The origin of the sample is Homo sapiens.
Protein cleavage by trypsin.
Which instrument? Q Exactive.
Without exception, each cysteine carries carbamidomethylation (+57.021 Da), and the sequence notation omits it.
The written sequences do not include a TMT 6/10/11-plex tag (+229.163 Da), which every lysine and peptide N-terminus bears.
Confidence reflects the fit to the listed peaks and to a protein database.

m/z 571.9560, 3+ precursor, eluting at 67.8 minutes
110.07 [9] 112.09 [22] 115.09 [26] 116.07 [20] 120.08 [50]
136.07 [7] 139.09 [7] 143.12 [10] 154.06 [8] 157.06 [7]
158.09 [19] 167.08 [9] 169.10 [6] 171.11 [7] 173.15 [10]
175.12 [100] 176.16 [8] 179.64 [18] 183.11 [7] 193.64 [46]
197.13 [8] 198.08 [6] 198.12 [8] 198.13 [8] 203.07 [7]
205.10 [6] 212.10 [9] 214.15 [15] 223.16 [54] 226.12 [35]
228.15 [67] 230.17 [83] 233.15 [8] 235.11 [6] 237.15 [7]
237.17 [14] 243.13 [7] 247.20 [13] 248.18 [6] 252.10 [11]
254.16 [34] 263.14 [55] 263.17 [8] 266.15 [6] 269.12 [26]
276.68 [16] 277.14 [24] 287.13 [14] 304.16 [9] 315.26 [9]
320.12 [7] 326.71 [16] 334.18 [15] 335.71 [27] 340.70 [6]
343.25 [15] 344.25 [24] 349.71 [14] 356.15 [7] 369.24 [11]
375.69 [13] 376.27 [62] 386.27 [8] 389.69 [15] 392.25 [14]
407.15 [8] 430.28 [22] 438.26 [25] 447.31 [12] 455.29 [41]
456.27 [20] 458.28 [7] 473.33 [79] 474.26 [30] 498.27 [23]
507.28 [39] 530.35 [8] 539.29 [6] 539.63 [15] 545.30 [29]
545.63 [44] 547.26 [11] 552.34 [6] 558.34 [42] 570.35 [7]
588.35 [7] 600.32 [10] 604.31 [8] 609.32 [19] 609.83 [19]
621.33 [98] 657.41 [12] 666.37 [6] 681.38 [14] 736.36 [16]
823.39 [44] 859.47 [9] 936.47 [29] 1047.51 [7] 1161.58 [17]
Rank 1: RS[Phospho]PQLSDFGLER
Match confidence: near certain
PTMs: phosphorylation on S2 | Elemental formula: C68[13C]4H118N20[15N]O25P | Intensity explained: 42% | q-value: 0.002 | Protein match: Spindle and kinetochore-associated protein 3 (SKA3, Q8IX90) | Neutral mass: 1712.846 Da | Specificity: one end was not made by the enzyme | Residues the ladder does not order: P3-Q4, G9-L10
Peaks accounted for: 112.09 (imm. R-NH3), 120.08 (imm. F), 158.09 (y1-NH3), 175.12 (y1), 193.64 (b1++), 228.15 (b2-H3PO4++), 230.17 (whole tag), 276.68 (b3-H3PO4++), 277.14 (b2++), 287.13 (y2-NH3), 304.16 (y2), 320.12 (int. DFG), 340.70 (b4-H3PO4++), 386.27 (b1), 389.69 (b4++), 407.15 (int. SDFG), 455.29 (b2-H3PO4), 474.26 (y4), 498.27 (b7-H3PO4++), 539.29 (p-H3PO4+++), 547.26 (b7++), 552.34 (b3-H3PO4), 600.32 (b9-H3PO4++), 604.31 (y5-NH3), 621.33 (y5), 736.36 (y6), 823.39 (y7), 936.47 (y8), 1047.51 (y9-NH3), 1161.58 (y10)